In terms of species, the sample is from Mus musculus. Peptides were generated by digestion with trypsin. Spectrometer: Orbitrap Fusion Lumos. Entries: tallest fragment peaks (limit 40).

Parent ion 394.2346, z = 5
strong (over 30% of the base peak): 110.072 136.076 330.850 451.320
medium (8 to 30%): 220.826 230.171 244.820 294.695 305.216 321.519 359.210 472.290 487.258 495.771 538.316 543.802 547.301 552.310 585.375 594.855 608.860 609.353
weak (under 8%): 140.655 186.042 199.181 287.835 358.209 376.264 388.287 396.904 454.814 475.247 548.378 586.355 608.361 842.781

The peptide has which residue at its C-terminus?
The residue is lysine (K).

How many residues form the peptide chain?
Residues: 10.

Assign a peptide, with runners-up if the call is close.
[TMTpro]-RRDEELIYHK[TMTpro], 98%

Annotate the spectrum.
- 110.072: immonium H
- 136.076: immonium Y
- 244.820: b3+++
- 287.835: b4+++
- 294.695: y2++
- 305.216: cleaved tag
- 330.850: b5+++
- 451.320: y1
- 487.258: b5-NH3++
- 495.771: b5++
- 543.802: b6-NH3++
- 552.310: b6++
- 608.860: b7++
- 609.353: y7-H2O++

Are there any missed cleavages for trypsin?
2, on the C-terminal side of R1 and R2.

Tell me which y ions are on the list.
y1 and y2.